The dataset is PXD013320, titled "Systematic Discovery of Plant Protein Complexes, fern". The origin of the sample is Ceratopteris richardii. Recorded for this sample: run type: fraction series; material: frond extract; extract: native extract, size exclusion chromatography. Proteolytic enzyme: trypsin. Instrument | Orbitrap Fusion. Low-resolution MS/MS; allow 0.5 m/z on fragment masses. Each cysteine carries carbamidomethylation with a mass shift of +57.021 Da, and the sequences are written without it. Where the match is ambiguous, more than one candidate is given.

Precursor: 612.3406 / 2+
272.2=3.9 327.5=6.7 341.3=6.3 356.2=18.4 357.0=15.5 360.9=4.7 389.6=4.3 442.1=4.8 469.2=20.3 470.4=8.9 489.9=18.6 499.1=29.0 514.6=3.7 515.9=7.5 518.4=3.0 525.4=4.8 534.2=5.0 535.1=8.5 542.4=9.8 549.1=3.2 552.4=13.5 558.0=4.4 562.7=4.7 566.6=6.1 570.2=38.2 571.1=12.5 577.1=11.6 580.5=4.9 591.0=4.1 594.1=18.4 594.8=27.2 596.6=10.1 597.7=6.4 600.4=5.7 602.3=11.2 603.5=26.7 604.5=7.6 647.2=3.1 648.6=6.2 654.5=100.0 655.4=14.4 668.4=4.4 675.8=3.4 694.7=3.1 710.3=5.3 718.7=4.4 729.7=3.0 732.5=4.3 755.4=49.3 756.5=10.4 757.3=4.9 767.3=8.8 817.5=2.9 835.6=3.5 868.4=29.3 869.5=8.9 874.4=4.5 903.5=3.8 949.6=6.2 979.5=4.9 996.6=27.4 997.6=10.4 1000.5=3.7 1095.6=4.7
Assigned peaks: 654.5: y6 | 755.4: y7 | 868.4: y8 | 996.6: y9 | 499.1: y9^2+ | 356.2: b3 | 469.2: b4 | 570.2: b5 | 835.6: b8 | 949.6: b9 | 979.5: y9-NH3 | 489.9: y9-H2O^2+ | 552.4: b5-H2O | 817.5: b8-H2O | 603.5: p-H2O^2+ | 571.1: b5 iso1 | 655.4: y6 iso1 | 756.5: y7 iso1 | 869.5: y8 iso1 | 997.6: y9 iso1
Candidate: VQQITPPANQK (prob. 99%)
Molecular formula: C53H90N16O17
Calculated mass: 1222.6670 Da
Mass error: -0.3 ppm
Bond coverage: 6 of 10
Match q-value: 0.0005
Measured neutral mass: 1222.667 Da